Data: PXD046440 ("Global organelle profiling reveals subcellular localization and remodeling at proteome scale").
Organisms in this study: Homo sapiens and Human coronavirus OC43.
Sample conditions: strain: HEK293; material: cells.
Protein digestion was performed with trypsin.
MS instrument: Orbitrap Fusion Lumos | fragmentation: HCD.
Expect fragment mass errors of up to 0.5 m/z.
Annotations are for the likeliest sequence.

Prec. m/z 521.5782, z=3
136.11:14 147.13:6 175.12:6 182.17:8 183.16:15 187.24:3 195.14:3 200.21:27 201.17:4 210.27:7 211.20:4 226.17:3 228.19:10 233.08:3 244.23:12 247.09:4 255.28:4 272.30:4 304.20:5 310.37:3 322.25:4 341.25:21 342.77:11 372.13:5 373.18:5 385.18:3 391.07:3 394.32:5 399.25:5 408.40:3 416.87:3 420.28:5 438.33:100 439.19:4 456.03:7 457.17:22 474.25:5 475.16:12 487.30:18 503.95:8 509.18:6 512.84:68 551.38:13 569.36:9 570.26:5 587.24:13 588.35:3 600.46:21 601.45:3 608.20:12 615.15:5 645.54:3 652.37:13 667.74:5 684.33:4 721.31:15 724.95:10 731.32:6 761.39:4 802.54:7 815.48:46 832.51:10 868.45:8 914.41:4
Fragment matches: 175.12 is y1, 244.23 is y4 2+, 272.30 is y2, 385.18 is b3, 416.87 is b7 2+, 457.17 is y8-H2O 2+ or y8-NH3 2+, 487.30 is y4, 600.46 is y5, 601.45 is y5 isotope, 731.32 is y6, 761.39 is b6, 802.54 is y7, 832.51 is b7
Candidate peptides: {"SHC[+57.0215]FTQAMLSQPR": 0.99}
PTMs: carbamidomethylation on C3
Elemental formula: C65H103N21O20S2
Monoisotopic mass: 1561.7130 Da
Error: -0.1 ppm
Explained intensity: 17%
Bond coverage: 7 of 12
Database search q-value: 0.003
From protein: Phosphatidylethanolamine N-methyltransferase (PEMT, Q9UBM1)
Taxon: Homo sapiens
Order not shown by the fragments: S1-C3, F4-Q6, S10-Q11